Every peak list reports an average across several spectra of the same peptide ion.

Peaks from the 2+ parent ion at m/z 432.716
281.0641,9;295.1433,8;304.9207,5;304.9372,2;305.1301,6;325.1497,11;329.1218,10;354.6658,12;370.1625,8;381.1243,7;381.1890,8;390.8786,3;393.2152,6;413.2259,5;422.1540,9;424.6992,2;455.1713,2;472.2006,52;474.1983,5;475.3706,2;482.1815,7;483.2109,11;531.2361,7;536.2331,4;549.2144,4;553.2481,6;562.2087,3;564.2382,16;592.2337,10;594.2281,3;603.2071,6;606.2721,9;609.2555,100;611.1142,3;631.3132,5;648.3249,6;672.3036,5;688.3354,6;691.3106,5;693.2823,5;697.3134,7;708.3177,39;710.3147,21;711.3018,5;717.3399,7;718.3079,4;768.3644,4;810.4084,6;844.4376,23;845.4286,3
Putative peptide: GVVHC[Carbamidomethyl]HR
Match probability: 0.98
Intensity explained: 49%
Cleavages seen: 4 of 6
Residues whose order the peaks leave open: G1-V2, H6-R7
Explained peaks:
281.0641,9 [?];295.1433,8 [y2-17];304.9207,5 [?];304.9372,2 [?];305.1301,6 [y4^2];325.1497,11 [?];329.1218,10 [?];354.6658,12 [y5^2];370.1625,8 [?];381.1243,7 [?];381.1890,8 [?];390.8786,3 [?];393.2152,6 [b4];413.2259,5 [?];422.1540,9 [?];424.6992,2 [?];455.1713,2 [y3-17];472.2006,52 [y3];474.1983,5 [?];475.3706,2 [?];482.1815,7 [?];483.2109,11 [?];531.2361,7 [?];536.2331,4 [?];549.2144,4 [?];553.2481,6 [b5];562.2087,3 [?];564.2382,16 [?];592.2337,10 [y4-17];594.2281,3 [?];603.2071,6 [?];606.2721,9 [?];609.2555,100 [y4];611.1142,3 [?];631.3132,5 [?];648.3249,6 [?];672.3036,5 [b6-18];688.3354,6 [?];691.3106,5 [y5-17];693.2823,5 [?];697.3134,7 [?];708.3177,39 [y5];710.3147,21 [?];711.3018,5 [?];717.3399,7 [?];718.3079,4 [?];768.3644,4 [?];810.4084,6 [?];844.4376,23 [?];845.4286,3 [?]

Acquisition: Organism(s): Zea mays. Peptides were fragmented with CID.